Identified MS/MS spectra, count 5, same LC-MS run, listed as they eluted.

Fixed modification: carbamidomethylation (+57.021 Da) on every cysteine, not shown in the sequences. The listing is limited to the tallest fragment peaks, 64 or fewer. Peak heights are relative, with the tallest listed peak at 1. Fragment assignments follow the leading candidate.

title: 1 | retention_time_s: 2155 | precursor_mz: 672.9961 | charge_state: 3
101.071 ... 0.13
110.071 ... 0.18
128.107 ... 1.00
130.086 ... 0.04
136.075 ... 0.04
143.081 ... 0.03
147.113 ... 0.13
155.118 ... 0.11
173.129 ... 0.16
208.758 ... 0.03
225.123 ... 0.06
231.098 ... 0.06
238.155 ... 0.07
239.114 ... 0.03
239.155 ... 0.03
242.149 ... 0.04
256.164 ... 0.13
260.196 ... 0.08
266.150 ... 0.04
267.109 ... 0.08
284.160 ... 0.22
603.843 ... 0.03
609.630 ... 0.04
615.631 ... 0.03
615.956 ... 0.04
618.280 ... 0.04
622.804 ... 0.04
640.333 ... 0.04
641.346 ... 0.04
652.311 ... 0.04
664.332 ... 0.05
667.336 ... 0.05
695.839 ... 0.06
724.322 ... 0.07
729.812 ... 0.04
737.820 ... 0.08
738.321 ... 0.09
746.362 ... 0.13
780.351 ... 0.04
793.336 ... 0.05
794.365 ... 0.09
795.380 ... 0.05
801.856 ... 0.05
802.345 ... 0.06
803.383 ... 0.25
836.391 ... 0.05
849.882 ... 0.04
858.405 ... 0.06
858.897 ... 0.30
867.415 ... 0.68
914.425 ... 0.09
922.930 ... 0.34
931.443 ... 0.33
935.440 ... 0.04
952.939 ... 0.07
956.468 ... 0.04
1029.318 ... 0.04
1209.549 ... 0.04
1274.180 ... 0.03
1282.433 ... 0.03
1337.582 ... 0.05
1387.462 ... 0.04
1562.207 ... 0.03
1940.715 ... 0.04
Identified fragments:
y1 +K	147.113
y2 +L	260.196
y10(2+)	695.839
y11(2+) +T	746.362
y12(2+) +N	803.383
y13(2+) +Q	867.415
y14(2+) +Q	931.443
b2 +(+42.01)-IQ	284.160
y1-NH3	130.086
y13-NH3(2+)	858.897
y14-NH3(2+)	922.930
b2-H2O	266.150
b7-NH3	858.405
b12-H2O(2+)	801.856
b12-NH3(2+)	802.345
a1	128.107
a2	256.164
internal EH-CO	239.114
internal EH	267.109
Imm-Q	101.071
Imm-H	110.071
Sequence: (+42.01)-IQQNTFTRWCNEHLK
Match confidence: 99%
Monoisotopic mass: 2015.9636 Da

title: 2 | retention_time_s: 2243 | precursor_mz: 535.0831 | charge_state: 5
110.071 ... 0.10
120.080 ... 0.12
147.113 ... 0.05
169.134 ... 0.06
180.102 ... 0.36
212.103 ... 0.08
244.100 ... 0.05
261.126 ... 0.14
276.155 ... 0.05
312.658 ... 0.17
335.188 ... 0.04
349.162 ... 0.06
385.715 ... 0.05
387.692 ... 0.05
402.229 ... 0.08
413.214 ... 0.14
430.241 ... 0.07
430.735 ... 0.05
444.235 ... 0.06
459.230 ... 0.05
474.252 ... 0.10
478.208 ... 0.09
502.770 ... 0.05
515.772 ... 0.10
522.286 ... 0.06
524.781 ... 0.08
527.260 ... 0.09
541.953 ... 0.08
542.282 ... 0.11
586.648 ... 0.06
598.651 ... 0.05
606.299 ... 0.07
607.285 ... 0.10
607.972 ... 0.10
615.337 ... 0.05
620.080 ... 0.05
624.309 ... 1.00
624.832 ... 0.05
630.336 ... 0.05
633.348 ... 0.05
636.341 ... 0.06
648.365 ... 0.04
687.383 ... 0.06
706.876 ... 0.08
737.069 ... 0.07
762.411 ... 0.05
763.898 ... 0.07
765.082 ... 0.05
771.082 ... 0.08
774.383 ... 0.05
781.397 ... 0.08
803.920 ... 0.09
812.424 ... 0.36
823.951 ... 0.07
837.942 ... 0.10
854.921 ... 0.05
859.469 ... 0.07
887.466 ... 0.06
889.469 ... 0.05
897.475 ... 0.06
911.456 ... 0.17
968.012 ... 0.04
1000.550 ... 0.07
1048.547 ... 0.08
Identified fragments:
y1 +K	147.113
y2 +E	276.155
y3 +H	413.214
y4 +N	527.260
y5 +P	624.309
y5(2+)	312.658
y10(2+)	633.348
y11(2+) +F	706.876
y12(2+) +N	763.898
y13(2+) +P	812.424
y13(3+)	541.953
y18(3+)	737.069
b2 +LM(+15.99)	261.126
b8(2+)	474.252
b9 +T	1048.547
b9(2+)	524.781
b15(2+)	911.456
b15(3+)	607.972
b16(2+) +I	968.012
y5-H2O	606.299
y5-NH3	607.285
y10-NH3(2+)	624.832
y13-NH3(2+)	803.920
b9-H2O(2+)	515.772
precursor-CH4SO(5+)	522.286
internal PN	212.103
internal PNH	349.162
internal PNHE	478.208
Imm-H	110.071
Imm-F	120.080
Sequence: LM(+15.99)TTLRNTTPNFVRCIIPNHEK
Match confidence: 99%
Monoisotopic mass: 2670.3734 Da

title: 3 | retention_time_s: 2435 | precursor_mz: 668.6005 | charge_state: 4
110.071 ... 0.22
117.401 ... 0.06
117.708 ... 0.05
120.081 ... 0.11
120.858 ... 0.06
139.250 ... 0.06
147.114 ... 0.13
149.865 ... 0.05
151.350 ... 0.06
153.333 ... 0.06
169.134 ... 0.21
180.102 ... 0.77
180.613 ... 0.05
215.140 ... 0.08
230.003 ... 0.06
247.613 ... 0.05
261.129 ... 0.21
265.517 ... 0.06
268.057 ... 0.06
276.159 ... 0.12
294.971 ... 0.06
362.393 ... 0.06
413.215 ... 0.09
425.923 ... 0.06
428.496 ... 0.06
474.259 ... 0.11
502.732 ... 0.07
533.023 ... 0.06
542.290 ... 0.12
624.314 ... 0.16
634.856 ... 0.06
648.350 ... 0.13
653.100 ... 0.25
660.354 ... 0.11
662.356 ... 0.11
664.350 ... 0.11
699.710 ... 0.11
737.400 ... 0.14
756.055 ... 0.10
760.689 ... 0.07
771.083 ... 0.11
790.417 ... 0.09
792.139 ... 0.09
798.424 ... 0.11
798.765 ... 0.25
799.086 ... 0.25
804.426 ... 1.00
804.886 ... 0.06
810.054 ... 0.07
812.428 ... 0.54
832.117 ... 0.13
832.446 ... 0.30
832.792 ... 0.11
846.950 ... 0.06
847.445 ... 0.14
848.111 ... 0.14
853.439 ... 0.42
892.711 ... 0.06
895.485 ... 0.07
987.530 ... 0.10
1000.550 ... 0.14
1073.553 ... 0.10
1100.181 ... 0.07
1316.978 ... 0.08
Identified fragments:
y1 +K	147.114
y2 +E	276.159
y3 +H	413.215
y5 +PN	624.314
y6 +I	737.400
y13(2+)	812.428
y20(3+)	804.426
y21(3+) +M(+15.99)	853.439
b2 +LM(+15.99)	261.129
b8(2+)	474.259
precursor-NH3(4+)	664.350
Imm-H	110.071
Imm-F	120.081
Sequence: LM(+15.99)TTLRNTTPNFVRCIIPNHEK
Match confidence: 90%
Monoisotopic mass: 2670.3734 Da

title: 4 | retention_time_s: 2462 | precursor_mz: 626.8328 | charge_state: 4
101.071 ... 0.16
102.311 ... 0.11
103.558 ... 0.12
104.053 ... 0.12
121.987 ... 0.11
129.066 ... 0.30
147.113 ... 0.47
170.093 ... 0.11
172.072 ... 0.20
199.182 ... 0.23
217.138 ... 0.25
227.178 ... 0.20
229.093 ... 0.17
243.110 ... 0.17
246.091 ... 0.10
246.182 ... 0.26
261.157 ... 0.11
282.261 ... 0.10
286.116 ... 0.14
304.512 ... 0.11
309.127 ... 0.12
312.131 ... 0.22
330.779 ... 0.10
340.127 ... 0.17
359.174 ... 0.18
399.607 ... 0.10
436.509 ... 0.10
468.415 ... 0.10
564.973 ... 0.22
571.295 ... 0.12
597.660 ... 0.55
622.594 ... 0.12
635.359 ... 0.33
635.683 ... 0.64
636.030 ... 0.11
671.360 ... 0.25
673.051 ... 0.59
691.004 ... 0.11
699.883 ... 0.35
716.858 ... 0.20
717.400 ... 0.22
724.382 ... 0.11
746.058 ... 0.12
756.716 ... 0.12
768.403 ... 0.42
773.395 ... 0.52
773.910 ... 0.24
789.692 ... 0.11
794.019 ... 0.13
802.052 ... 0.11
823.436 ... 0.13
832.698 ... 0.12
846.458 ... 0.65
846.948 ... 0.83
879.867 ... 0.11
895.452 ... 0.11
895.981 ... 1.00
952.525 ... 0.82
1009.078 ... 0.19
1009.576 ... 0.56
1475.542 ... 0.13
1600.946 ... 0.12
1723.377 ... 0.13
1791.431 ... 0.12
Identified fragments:
y1 +K	147.113
y2 +V	246.182
y11(2+)	671.360
y12(2+) +G	699.883
y13(2+) +H	768.403
y15(2+) +GV	846.458
y16(2+) +V	895.981
y16(3+)	597.660
y17(2+) +L	952.525
y17(3+)	635.359
y18(2+) +L	1009.078
y18(3+)	673.051
b2 +AG	129.066
b3 +N	243.110
b4-NH3	340.127
a2	101.071
internal GN	172.072
internal LL-CO	199.182
internal LL	227.178
internal NN	229.093
internal NM	246.091
internal GNN	286.116
internal NML	359.174
Imm-M	104.053
Sequence: AGNNMLLVGVHGPRTPCEEILVK
Match confidence: 99%
Monoisotopic mass: 2503.3039 Da

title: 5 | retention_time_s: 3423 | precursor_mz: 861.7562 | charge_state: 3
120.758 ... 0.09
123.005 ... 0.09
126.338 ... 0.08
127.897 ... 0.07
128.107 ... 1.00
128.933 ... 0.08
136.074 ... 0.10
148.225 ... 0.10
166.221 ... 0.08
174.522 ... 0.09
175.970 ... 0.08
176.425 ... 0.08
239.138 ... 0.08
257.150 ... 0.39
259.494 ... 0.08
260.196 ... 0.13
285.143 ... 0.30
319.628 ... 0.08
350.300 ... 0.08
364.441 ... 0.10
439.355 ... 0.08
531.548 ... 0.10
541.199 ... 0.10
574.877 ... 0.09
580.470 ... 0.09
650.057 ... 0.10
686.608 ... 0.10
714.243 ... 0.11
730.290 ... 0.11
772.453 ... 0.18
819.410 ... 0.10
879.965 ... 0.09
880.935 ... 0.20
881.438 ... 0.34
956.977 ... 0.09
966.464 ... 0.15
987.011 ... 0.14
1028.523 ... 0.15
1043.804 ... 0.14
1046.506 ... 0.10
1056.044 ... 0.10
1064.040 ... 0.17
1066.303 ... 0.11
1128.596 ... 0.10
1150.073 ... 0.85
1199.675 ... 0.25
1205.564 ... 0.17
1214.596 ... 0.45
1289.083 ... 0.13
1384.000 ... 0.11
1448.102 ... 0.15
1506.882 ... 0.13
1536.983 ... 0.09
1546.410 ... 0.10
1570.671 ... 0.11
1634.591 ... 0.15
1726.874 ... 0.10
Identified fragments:
y2 +LK	260.196
y7	772.453
y11	1199.675
y18(2+)	1028.523
y19(2+) +A	1064.040
y21(2+) +GD	1150.073
y22(2+) +E	1214.596
b2 +(+42.01)-LE	285.143
b7	730.290
b14	1570.671
y22-H2O(2+)	1205.564
a1	128.107
a2	257.150
Sequence: (+42.01)-LEGDASDFHEQIADLQAQIAELK
Match confidence: 90%
Monoisotopic mass: 2582.2500 Da

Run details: This one is from Homo sapiens. The enzyme used for digestion was trypsin. The fragments were produced by HCD.